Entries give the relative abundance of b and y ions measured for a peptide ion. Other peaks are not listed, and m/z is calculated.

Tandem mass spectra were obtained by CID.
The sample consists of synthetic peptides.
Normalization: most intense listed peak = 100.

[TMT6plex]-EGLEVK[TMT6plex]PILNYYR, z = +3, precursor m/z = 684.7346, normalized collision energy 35
338.182 3 y2
359.213 12 b1
416.234 9 b2
501.246 11 y3
529.318 17 b3
557.847 100 b6++
606.374 4 b7++
615.289 9 y4
648.387 36 y8++
658.361 48 b4
662.916 26 b8++
697.922 61 y9++
719.458 29 b9++
728.373 17 y5
757.429 15 b5
762.443 22 y10++
776.479 84 b10++
818.985 8 y11++
841.457 4 y6
847.496 55 y12++
858.011 50 b11++
938.509 80 y7
939.542 90 b12++
1114.687 4 b6
1295.767 3 y8
1394.836 2 y9

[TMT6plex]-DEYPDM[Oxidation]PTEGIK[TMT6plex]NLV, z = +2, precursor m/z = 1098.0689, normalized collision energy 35
345.213 11 y3
474.240 21 b2
637.303 37 b3
702.471 11 y4
849.383 100 b5
872.577 21 y6
925.974 5 y14++
982.987 11 b13++
996.418 11 b6
1039.529 26 b14++
1199.720 26 y9
1323.561 5 b9
1346.755 32 y10
1558.835 21 y12

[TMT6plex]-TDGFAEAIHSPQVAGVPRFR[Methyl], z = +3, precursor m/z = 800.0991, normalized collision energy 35
295.182 1 y4++
331.218 6 b1
336.203 2 y2
344.716 3 y5++
373.227 4 y6++
408.746 4 y7++
446.245 38 b2
458.280 8 y8++
492.304 3 y3
503.266 9 b3
522.309 3 y9++
570.835 26 y10++
586.301 41 b9++
589.357 13 y4
614.352 22 y11++
629.817 59 b10++
650.335 17 b4
678.343 13 b11++
682.881 21 y12++
688.425 8 y5
721.372 18 b5
739.423 17 y13++
742.373 34 b12++
745.447 21 y6
774.942 66 y14++
791.907 61 b13++
816.484 12 y7
827.425 11 b14++
839.463 13 y15++
850.414 38 b6
855.936 10 b15++
874.981 7 y16++
905.470 12 b16++
915.552 6 y8
921.452 52 b7
948.516 7 y17++
953.997 14 b17++
977.026 89 y18++
1032.047 5 b18++
1034.536 100 b8
1043.611 4 y9
1105.581 36 b19++
1140.664 27 y10
1171.594 28 b9
1227.696 9 y11
1258.627 34 b10
1364.755 2 y12
1477.839 1 y13

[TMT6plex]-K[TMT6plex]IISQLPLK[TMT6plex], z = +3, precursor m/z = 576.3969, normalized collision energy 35
294.218 8 b1++
350.252 8 y4++
376.276 58 y1
407.302 16 b3++
450.818 9 b4++
457.797 1 y6++
489.360 10 y2
514.847 100 b5++
586.413 50 y3
587.428 15 b1
619.915 3 b7++
676.458 8 b8++
699.497 7 y4
700.512 3 b2
813.596 2 b3
827.555 2 y5
900.628 2 b4
914.587 6 y6
1027.671 2 y7
1028.687 3 b5
1141.771 4 b6

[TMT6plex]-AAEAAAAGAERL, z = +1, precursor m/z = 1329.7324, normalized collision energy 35
372.244 3 b2
501.287 35 b3
545.304 5 y5
572.324 47 b4
616.341 7 y6
643.361 65 b5
687.378 9 y7
714.398 79 b6
758.416 5 y8
785.435 68 b7
829.453 100 y9
842.457 45 b8
913.494 47 b9
958.495 4 y10
1029.532 7 y11
1042.537 77 b10
1198.638 55 b11

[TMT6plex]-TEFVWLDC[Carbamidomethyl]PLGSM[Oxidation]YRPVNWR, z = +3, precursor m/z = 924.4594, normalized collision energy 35
607.329 7 b3
671.362 14 y5
706.397 14 b4
826.395 100 y13++
827.464 29 y6
892.477 29 b5
1033.490 7 y16++
1120.588 71 b7
1156.559 7 y18++

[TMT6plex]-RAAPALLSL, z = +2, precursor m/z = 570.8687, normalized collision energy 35
219.134 9 y2
313.203 1 b4++
332.218 2 y3
348.721 9 b5++
386.271 2 b1
405.263 52 b6++
457.308 3 b2
461.805 100 b7++
505.321 78 b8++
528.346 7 b3
613.392 3 y6
684.429 1 y7
696.435 9 b5
809.519 37 b6
922.604 23 b7
1009.636 2 b8

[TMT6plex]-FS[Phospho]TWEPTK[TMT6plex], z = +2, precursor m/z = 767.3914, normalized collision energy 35
376.276 21 y1
377.239 16 b1
445.253 4 y5++
477.323 3 y2
544.237 9 b2
574.376 100 y3
579.276 11 y7++
645.285 4 b3
703.419 48 y4
831.364 7 b4
889.498 19 y5
960.407 48 b5
990.546 36 y6
1157.544 3 y7
1158.507 4 b7

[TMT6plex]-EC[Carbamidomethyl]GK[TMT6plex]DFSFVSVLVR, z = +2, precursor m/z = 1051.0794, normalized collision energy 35
359.213 13 b1
387.271 6 y3
486.340 5 y4
519.243 7 b2
573.372 15 y5
576.265 6 b3
584.822 1 y10++
641.829 6 b7++
672.440 12 y6
715.363 11 b8++
763.451 7 y11++
764.897 19 b9++
791.961 9 y12++
808.413 85 b10++
819.509 16 y7
857.947 55 b11++
871.977 100 y13++
906.541 25 y8
914.489 97 b12++
933.523 40 b4
964.024 65 b13++
1053.609 39 y9
1168.636 22 y10
1195.618 14 b6
1282.650 7 b7
1429.719 13 b8
1525.894 4 y11
1528.787 18 b9
1582.915 13 y12
1615.819 7 b10
1714.887 6 b11
1742.946 12 y13
1827.972 13 b12
1927.040 34 b13

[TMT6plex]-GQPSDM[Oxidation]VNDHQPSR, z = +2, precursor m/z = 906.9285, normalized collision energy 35
359.204 5 y3
415.250 16 b2
624.321 100 y5
714.362 53 b5
853.391 5 y7
1099.495 21 y9
1189.536 47 b9
1398.607 11 y12